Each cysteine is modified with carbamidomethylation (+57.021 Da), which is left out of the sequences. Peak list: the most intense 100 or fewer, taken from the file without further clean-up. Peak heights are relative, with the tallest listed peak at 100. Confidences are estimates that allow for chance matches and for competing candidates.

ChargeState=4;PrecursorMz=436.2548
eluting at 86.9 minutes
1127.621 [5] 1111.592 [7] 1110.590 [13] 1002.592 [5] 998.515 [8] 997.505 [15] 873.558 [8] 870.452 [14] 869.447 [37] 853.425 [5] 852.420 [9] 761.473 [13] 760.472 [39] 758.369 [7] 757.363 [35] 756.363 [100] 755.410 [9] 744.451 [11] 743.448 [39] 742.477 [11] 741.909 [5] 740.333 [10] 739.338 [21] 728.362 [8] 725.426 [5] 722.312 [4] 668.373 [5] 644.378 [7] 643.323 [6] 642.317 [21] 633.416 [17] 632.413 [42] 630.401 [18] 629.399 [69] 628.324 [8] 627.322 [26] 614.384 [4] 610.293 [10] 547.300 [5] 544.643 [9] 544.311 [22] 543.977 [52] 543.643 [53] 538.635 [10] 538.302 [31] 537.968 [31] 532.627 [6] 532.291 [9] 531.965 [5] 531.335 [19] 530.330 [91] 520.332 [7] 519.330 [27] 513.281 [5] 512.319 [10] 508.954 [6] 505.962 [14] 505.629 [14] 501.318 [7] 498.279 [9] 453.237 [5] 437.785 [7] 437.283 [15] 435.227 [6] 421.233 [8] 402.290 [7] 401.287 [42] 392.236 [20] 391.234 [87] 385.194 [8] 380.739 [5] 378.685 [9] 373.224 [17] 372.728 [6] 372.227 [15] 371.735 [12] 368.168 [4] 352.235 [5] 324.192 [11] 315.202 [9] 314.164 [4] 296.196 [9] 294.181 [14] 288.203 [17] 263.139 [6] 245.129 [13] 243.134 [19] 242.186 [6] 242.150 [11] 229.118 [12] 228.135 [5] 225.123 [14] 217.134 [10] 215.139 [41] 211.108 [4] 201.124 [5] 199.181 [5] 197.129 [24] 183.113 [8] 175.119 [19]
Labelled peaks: b(2)-NH3 = 211.108; b(2) = 228.135; y(2) = 294.181; y(6)-NH3^2+ = 372.227; y(6)-NH3^2+ isotope = 372.728; y(3)-H2O = 373.224; y(6)^2+ = 380.739; internal-NNR = 385.194; y(3) = 391.234; y(3) isotope = 392.236; b(4) = 498.279; y(4)-H2O = 501.318; y(12)^3+ = 505.629; y(12)^3+ isotope = 505.962; internal-NRLE = 513.281; y(4) = 519.330; y(4) isotope = 520.332; y(13)^3+ = 543.643; y(13)^3+ isotope = 543.977; y(13)^3+ 2nd isotope = 544.311; y(13)^3+ 3rd isotope = 544.643; y(5) = 632.413; y(5) isotope = 633.416; y(6)-NH3 = 743.448; y(6)-NH3 isotope = 744.451; y(6) = 760.472; y(6) isotope = 761.473; b(7)-NH3 = 852.420; b(7)-NH3 isotope = 853.425; b(7) = 869.447; b(7) isotope = 870.452; y(7) = 873.558; y(8) = 1002.592; b(9) = 1110.590; b(9) isotope = 1111.592
Best candidate: INNRLEEIQLKPFK (0.99)
PTMs: none; Monoisotopic mass: 1740.9887 Da; Error: +0.8 ppm; Intensity explained: 40%; Bonds covered: 10 of 13; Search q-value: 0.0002; Source protein: Pyruvate carboxylase c-terminal domain (pycA, O67484); Residues: 537-550; Organism: Aquifex aeolicus; Order taken from the database: N3-R4, L5-E6, F13-K14

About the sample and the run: Organism(s): Aquifex aeolicus. Sample conditions: strain: VF5; material: cells; medium: SME mineral medium with H2/CO2 and thiosulfate; time: late exponential phase; extract: soluble fraction. Digestion of the proteins employed trypsin. Instrument and fragmentation method: Q Exactive, HCD.